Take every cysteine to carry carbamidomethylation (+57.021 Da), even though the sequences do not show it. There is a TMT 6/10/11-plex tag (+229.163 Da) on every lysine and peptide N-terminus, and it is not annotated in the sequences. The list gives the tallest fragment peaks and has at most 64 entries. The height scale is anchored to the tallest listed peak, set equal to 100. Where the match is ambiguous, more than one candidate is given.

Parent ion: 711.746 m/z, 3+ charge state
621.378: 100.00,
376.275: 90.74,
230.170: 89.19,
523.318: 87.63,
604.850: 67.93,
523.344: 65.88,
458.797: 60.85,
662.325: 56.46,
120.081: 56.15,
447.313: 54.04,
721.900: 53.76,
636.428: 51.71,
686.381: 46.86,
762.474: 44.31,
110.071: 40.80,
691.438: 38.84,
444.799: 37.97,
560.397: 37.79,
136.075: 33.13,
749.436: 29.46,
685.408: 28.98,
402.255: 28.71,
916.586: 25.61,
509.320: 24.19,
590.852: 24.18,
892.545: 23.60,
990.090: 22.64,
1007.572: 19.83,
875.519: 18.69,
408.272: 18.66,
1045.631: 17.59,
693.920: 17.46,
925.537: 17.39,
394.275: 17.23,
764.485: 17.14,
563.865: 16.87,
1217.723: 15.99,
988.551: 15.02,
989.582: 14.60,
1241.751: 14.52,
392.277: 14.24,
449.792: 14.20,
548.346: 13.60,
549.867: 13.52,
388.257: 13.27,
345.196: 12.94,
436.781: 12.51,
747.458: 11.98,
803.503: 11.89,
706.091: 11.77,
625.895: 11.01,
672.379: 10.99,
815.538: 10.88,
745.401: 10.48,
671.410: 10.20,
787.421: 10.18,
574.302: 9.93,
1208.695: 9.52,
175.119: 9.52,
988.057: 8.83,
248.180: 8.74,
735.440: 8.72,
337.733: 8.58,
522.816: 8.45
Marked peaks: immonium Y at 136.075, cleaved tag at 230.170, b2(2+) at 337.733, y1 at 376.275, b3(2+) at 402.255, y2 at 447.313, b4-H2O(2+) at 449.792, b4(2+) at 458.797, b5(2+) at 523.318, y3 at 560.397, b6(2+) at 604.850, b7(2+) at 686.381, y4 at 691.438, b8(2+) at 721.900, y5 at 762.474, b9(2+) at 787.421, b3 at 803.503, b4 at 916.586, y6 at 925.537, b5 at 1045.631, b6 at 1208.695
ID: KSEIEYYAMLAK
Probability correct: 0.99
PTMs: only the fixed ones
Monoisotopic mass: 2132.2160 Da
Intensity explained: 47%
Bond coverage: 10 of 11
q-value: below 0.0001
Organism: Mus musculus
Stretches of unproven order: K1-S2

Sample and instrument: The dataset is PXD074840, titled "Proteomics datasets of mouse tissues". In terms of species, the sample is from Mus musculus. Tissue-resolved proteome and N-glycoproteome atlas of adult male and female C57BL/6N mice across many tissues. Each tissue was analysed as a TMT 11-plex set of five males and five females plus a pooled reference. For digestion, trypsin was used. Peptides were fragmented with HCD and the spectra were recorded on Orbitrap Exploris 240.